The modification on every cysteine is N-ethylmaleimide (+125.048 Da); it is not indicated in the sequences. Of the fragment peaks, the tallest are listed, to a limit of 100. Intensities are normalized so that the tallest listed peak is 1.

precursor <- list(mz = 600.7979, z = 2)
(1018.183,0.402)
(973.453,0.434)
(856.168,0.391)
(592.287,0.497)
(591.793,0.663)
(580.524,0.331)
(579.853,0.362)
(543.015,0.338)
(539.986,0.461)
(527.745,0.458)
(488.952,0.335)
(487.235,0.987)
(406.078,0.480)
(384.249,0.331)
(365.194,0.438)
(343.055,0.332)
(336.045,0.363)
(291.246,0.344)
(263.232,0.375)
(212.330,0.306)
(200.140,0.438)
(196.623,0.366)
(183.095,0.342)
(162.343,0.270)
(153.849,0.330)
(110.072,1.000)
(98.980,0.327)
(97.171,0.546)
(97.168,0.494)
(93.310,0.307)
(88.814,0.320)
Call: NLHQASEHHK
Match confidence: high, 85%
Mods: none
Precursor mass error: +1.4 ppm
Share of listed intensity explained: 37%
Bonds covered: 3 of 9
Protein: Ciz1 zinc finger protein, isoform A (Ciz1, Q9VT61)
Organism: Drosophila melanogaster
Observed mass: 1199.581 Da
Peak labels:
- imm(H), 110.072
- y8²⁺, 487.235
- prec-H2O²⁺, 591.793
- prec-NH3²⁺, 592.287
- b9²⁺, 527.745
- a2, 200.140
- b3, 365.194
- y8, 973.453

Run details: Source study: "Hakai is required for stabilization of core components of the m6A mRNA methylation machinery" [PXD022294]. The analysed material came from Drosophila melanogaster. Experimental condition: strain: S2R+; material: cells; genotype: control knockdown (lacZ dsRNA). Digested with trypsin. The instrument was Q Exactive Plus, and the fragmentation method was HCD.